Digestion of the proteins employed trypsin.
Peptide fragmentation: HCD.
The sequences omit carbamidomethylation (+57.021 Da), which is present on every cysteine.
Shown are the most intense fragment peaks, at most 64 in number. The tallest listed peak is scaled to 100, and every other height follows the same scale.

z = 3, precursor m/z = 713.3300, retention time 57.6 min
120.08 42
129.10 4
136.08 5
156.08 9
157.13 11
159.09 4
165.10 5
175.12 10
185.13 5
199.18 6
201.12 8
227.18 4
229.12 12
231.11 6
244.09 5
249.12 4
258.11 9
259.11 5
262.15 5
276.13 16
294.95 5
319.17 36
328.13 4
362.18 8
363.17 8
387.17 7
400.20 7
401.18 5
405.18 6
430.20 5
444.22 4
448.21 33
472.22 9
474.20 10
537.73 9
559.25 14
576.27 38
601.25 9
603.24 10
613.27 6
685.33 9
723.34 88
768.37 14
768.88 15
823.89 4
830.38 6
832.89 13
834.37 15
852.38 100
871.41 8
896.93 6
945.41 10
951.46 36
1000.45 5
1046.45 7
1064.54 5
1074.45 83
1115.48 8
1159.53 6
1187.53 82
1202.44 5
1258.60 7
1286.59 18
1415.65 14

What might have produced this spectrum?
(-17.03)-QSFQEARDELVEFQEGSR (very high, 99%)

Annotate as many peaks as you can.
y1+ (175.12) | y2+ (262.15) | y3+ (319.17) | y4+ (448.21) | y5+ (576.27) | y6+ (723.34) | y6++ (362.18) | y7+ (852.38) | y8+ (951.46) | y9+ (1064.54) | y13++ (768.37) | y14++ (832.89) | y15++ (896.93) | b4+ (474.20) | b5+ (603.24) | b7+ (830.38) | b8+ (945.41) | b9+ (1074.45) | b9++ (537.73) | b10+ (1187.53) | b11+ (1286.59) | b12+ (1415.65) | y4-H2O+ (430.20) | y5-NH3+ (559.25) | y7-H2O+ (834.37) | y14-H2O++ (823.89) | b3-H2O+ (328.13) | a9+ (1046.45) | a11+ (1258.60) | internal VE-CO (201.12) | internal VE (229.12) | internal QE (258.11) | internal FQ (276.13) | internal SFQ (363.17) | internal FQE-H2O (387.17) | internal RDE (401.18) | internal FQE (405.18) | internal EARD (472.22) | imm F (120.08) | y13++ isotope (768.88)

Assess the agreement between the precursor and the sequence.
Since the calculated m/z is 713.3310, the error works out to -1.4 ppm.

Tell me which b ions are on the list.
b4, b5, b7, b8, b9, b10, b11 and b12.